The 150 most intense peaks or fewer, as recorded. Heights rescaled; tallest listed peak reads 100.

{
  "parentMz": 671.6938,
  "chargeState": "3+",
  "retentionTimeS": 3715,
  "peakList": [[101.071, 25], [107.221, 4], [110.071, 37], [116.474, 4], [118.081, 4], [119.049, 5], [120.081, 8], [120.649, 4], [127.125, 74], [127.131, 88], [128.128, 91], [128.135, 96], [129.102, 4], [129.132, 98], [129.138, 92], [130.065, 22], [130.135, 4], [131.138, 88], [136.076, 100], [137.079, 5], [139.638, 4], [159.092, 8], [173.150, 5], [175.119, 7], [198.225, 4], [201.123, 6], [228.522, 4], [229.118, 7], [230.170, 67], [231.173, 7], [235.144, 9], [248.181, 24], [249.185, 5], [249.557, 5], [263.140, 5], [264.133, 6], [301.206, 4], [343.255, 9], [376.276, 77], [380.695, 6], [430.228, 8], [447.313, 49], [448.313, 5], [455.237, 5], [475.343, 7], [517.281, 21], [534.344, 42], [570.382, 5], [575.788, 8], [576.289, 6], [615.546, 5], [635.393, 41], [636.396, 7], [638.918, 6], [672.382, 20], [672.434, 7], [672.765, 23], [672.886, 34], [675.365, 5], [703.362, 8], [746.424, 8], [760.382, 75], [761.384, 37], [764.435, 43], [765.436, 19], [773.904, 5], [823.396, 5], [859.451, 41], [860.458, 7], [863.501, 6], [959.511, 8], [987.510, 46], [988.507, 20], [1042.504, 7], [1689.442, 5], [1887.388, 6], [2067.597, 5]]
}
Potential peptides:
1. (+229.16)-ASEWGVQYVETSAK(+229.16) (prob. 99%)
Modified residues: a TMT 6/10/11-plex tag on the N-terminus and a TMT 6/10/11-plex tag on K14
Calculated monoisotopic mass: 2012.0621 Da
Mass error: -1.2 ppm
Backbone bonds with an ion: 12 of 13
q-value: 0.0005
Protein: small monomeric GTPase (LOC100704913, I3J6P2)
Residues: 146-159
Organism: Oreochromis niloticus
Precursor neutral mass: 2012.060 Da
Order not shown by the fragments: S2-E3
Ions assigned:
- 101.07: immonium Q
- 127.13: tag reporter
- 127.13: tag reporter
- 128.13: tag reporter
- 128.14: tag reporter
- 129.13: tag reporter
- 129.14: tag reporter
- 130.14: tag reporter
- 131.14: tag reporter
- 136.08: immonium Y
- 137.08: immonium Y 13C
- 159.09: immonium W
- 201.12: internal VE-CO
- 229.12: internal VE
- 230.17: cleaved tag
- 231.17: cleaved tag 13C
- 235.14: internal YV-CO
- 263.14: internal YV
- 301.21: b1
- 376.28: y1
- 447.31: y2
- 448.31: y2 13C
- 517.28: b3
- 534.34: y3
- 635.39: y4
- 636.40: y4 13C
- 675.37: a4
- 703.36: b4
- 746.42: y5-H2O
- 760.38: b5
- 761.38: b5 13C
- 764.44: y5
- 765.44: y5 13C
- 859.45: b6
- 860.46: b6 13C
- 863.50: y6
- 959.51: a7
- 987.51: b7
- 988.51: b7 13C

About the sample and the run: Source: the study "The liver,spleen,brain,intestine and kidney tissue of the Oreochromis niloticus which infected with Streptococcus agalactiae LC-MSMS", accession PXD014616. Sample species: Oreochromis niloticus niloticus. Sample conditions: fraction: 10. Digestion: trypsin. Instrument = Q Exactive; fragmentation = HCD.